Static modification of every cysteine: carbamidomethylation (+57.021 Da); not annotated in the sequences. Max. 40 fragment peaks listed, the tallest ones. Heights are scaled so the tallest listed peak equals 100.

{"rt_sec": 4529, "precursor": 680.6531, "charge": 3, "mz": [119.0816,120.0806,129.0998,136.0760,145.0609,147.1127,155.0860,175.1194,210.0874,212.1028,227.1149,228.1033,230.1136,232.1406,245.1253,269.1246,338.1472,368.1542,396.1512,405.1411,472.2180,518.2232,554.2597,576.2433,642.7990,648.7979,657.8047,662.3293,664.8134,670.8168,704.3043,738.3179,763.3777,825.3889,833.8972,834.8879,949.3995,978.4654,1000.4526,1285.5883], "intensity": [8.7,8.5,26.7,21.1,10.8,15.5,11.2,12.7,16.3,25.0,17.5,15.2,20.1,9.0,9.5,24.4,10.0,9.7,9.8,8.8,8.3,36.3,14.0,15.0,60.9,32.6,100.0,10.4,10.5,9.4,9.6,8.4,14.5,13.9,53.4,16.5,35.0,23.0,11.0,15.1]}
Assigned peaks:
147.1127 y1
662.3293 y5
763.3777 y6
978.4654 y9
1285.5883 y12
833.8972 y16++
145.0609 b2
949.3995 b10
825.3889 y16-NH3++
269.1246 internal PGN
576.2433 internal PGNLGD(+21.98)
Top candidate: GSTQPGNLGDLGSATCNQLK + a sodium ion in place of a proton (+21.982 Da) (site open)
Probability correct: 0.40
Lower-ranked matches: something else (confidence 0.60)
Precursor neutral mass: 2038.937 Da

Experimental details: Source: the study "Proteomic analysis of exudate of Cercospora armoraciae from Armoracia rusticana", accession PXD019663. Sample from Cercospora armoraciae. Sample conditions: material: hyphal exudate droplets; medium: potato dextrose agar; time: 20 days growth. The protease here was trypsin. Instrument = Orbitrap Fusion Lumos.